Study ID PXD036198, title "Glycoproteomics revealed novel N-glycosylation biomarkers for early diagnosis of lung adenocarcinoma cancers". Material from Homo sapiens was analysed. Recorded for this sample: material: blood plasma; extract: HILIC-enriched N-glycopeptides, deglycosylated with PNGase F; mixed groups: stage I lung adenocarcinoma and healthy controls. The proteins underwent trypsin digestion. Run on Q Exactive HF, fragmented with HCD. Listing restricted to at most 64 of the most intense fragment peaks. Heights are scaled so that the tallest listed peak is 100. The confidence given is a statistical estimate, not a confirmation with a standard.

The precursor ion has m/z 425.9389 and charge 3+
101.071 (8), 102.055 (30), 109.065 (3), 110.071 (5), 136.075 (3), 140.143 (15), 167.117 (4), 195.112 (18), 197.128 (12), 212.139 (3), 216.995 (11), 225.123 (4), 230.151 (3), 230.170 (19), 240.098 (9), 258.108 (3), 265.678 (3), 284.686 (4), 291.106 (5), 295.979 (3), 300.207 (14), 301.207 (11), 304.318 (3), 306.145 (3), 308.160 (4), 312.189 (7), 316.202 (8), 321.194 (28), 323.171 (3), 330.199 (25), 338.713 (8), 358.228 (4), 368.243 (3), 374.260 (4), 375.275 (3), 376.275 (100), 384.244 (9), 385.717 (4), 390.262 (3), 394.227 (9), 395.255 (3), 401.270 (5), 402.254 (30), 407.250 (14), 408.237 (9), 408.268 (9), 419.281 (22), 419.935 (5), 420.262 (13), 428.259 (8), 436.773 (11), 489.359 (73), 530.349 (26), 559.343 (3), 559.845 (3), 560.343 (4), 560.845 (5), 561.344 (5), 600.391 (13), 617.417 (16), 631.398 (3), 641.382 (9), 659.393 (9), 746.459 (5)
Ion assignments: 376.275 [y1 +K(+229.16)], 489.359 [y2 +L], 617.417 [y3 +Q], 746.459 [y4 +E], 530.349 [b3 +ATK(+229.16)], 265.678 [b3++], 659.393 [b4 +E], 330.199 [b4++], 394.227 [b5++ +Q], 600.391 [y3-NH3], 641.382 [b4-H2O], 321.194 [b4-H2O++], 385.717 [b5-NH3++], 631.398 [a4], 419.935 [precursor-H2O+++], 420.262 [precursor-NH3+++], 240.098 [internal EQ-H2O], 258.108 [internal EQ], 101.071 [imm Q], 102.055 [imm E], 230.170 [whole tag]
Best candidate: ATK(+229.16)EQLK(+229.16), probability 85%; or none of these, probability 15%
PTMs: a TMT 6/10/11-plex tag on K3 and a TMT 6/10/11-plex tag on K7
Formula: C51[13C]8H104N12[15N]2O16
Theoretical neutral mass: 1274.7964 Da
Mass error: -1.2 ppm
Intensity explained: 57%
Protein match: Albumin (ALB, P02768)
Protein's organism: Homo sapiens
Neutral mass: 1274.795 Da